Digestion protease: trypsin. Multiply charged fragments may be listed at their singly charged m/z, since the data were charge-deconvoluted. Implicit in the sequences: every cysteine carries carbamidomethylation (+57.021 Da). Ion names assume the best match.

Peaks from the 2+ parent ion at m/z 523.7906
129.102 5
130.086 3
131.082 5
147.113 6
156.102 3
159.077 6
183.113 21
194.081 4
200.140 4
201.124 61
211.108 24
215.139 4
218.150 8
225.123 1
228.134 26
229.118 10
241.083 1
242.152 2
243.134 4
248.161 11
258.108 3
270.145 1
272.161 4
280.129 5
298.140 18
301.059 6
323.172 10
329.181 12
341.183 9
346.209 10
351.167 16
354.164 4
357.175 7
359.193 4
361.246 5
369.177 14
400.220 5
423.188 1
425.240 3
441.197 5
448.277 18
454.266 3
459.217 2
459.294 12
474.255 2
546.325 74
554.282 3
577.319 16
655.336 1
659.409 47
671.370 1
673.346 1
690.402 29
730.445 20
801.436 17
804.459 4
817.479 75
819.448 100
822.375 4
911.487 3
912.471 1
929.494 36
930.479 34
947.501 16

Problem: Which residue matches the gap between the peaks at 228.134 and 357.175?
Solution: The difference is 129.041, which corresponds to glutamate (E), residue mass 129.043.

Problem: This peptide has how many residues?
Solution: 9 amino acid residues.

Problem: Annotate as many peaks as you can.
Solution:
mz,ion
147.113,y1
248.161,y2
361.246,y3
448.277,y4
577.319,y5
690.402,y6
819.448,y7
947.501,y8
474.255,y8²⁺
228.134,b2
357.175,b3
129.102,y1-H2O
130.086,y1-NH3
801.436,y7-H2O
929.494,y8-H2O
930.479,y8-NH3
211.108,b2-NH3
200.140,a2
329.181,a3
183.113,int(SL-H2O)
201.124,int(SL)
215.139,int(LT)
225.123,int(EL-H2O)
243.134,int(EL)
258.108,int(QE)

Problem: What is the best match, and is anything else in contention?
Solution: VQELESLTK
Probability correct: 99%

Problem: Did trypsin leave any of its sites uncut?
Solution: No missed sites.

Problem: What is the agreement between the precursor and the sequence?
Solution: Expected m/z 523.7900; deviation +1.1 ppm.

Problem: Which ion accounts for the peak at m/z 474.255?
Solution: The identity of the m/z 474.255 peak is y8²⁺: the last 8 residues (QELESLTK), charge 2+.